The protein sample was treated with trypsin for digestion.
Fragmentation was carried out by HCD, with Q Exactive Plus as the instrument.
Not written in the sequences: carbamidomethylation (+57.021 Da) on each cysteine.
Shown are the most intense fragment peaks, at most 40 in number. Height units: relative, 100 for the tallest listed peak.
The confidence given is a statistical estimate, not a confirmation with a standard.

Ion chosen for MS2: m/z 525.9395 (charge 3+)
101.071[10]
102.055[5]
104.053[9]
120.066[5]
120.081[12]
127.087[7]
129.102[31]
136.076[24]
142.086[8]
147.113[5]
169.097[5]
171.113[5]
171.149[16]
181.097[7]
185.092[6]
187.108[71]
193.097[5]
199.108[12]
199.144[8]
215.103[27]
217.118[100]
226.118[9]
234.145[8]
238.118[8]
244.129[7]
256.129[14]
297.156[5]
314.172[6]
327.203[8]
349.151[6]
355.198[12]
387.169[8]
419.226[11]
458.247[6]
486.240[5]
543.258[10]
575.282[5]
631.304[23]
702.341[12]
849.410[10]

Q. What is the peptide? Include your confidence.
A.
1) DVVVADKFAPDANSK (prob. 0.99)

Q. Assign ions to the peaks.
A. y2-NH3 217.118, a2 187.108, y1-H2O 129.102, b2 215.103, y6 631.304, int(VV-CO) 171.149, y7 702.341, imm. F 120.081, b7-H2O²⁺ 355.198, y4 419.226, y8 849.410, int(VV) 199.144, y2 234.145, int(DK) 244.129, b3 314.172, int(VA) 171.113, int(AP) 169.097, y1 147.113

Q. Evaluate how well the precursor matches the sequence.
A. The computed m/z is 525.9386; the error is therefore +1.7 ppm.